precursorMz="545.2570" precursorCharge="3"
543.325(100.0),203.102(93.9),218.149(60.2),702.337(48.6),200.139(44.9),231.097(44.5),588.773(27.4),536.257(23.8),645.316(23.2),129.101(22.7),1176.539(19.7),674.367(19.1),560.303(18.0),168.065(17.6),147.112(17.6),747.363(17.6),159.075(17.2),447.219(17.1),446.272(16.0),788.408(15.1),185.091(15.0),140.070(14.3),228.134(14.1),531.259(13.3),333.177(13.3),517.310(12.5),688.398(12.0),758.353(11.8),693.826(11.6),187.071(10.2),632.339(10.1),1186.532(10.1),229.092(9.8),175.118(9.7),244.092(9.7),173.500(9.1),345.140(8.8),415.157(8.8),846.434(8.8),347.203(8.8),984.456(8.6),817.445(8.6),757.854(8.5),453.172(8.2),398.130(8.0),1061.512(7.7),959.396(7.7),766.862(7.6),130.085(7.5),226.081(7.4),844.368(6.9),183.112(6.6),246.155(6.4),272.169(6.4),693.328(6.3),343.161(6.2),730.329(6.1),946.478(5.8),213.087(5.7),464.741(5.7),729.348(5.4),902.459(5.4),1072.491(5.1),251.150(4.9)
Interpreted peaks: 129.10: y1-H2O, 130.09: y1-NH3, 147.11: y1, 159.08: internal-N(deam)A-CO, 187.07: internal-N(deam)A, 200.14: y2-H2O, 203.10: a2, 213.09: b2-H2O, 218.15: y2, 226.08: internal-EN-H2O, 228.13: internal-NL, 231.10: b2, 244.09: internal-EN, 333.18: y3, 343.16: internal-NLD, 345.14: b3, 447.22: y4, 464.74: y8-H2O^2+, 531.26: y9^2+, 560.30: y5, 588.77: y10^2+, 645.32: y11^2+, 688.40: y6, 693.33: y12-H2O^2+, 693.83: y12-NH3^2+, 702.34: y12^2+, 757.85: y13-H2O^2+, 758.35: y13-H2O^2+ 13C, 766.86: y13^2+, 817.45: y7, 946.48: y8, 1061.51: y9, 1176.54: y10
Proposed peptide: TENLDDEEKLNN(deam)AK
Probability correct: 98%
Lower-ranked matches: none found
PTMs: deamidation on N12; Monoisotopic mass: 1632.7479 Da; Explained intensity: 61%; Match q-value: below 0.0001; Source protein: Plastin-2 (Lcp1, Q61233); Residues: 571-584; Observed mass: 1632.749 Da

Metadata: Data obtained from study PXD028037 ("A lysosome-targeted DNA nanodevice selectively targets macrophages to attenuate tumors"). The sample analysed here came from Mus musculus. Proteolysis was carried out with trypsin. These are HCD spectra acquired on Orbitrap Fusion Lumos.